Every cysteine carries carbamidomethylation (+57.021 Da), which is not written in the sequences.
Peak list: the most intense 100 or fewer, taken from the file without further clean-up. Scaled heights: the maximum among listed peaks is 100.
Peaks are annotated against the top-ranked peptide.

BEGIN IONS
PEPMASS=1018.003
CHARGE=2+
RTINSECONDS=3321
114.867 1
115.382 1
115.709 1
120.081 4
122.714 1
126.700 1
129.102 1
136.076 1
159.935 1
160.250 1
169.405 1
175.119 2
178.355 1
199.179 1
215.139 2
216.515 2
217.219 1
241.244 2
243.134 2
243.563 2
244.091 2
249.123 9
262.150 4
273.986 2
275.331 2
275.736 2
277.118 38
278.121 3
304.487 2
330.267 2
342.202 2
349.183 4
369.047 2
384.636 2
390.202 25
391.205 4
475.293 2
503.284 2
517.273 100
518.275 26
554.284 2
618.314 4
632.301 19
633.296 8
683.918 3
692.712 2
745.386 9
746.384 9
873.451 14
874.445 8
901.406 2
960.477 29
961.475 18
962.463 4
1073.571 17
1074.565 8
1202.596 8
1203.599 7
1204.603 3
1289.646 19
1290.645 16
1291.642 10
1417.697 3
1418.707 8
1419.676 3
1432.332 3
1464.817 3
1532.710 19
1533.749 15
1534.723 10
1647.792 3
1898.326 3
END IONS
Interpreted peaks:
m/z 175.119: y1 +R
m/z 262.150: y2 +S
m/z 349.183: y3 +S
m/z 517.273: y5 +PA
m/z 632.301: y6 +D
m/z 745.386: y7 +L
m/z 873.451: y8 +Q
m/z 960.477: y9 +S
m/z 1073.571: y10 +L
m/z 1202.596: y11 +E
m/z 1289.646: y12 +S
m/z 1417.697: y13 +Q
m/z 1532.710: y14 +D
m/z 277.118: b2 +FE
m/z 390.202: b3 +L
m/z 503.284: b4 +L
m/z 618.314: b5 +D
m/z 746.384: b6 +Q
m/z 962.463: b8 +SE
m/z 249.123: a2
m/z 475.293: a4
m/z 215.139: int EL-28
m/z 243.134: int EL
m/z 244.091: int DQ
m/z 342.202: int LLD
m/z 120.081: Imm-F
m/z 278.121: b2 iso1
m/z 391.205: b3 iso1
m/z 518.275: y5 iso1
m/z 961.475: y9 iso1
m/z 1074.565: y10 iso1
m/z 1203.599: y11 iso1
m/z 1204.603: y11 iso2
m/z 1290.645: y12 iso1
m/z 1291.642: y12 iso2
Putative peptide: FELLDQSELSQLDPASSR
Conf.: near certain
PTMs: none; Cleavages seen: 15 of 17; Protein match: Reticulophagy regulator 3 (RETREG3, Q86VR2); Residues: 447-464; Species: Homo sapiens

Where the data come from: The biological material was derived from Homo sapiens. The fragments were produced by HCD.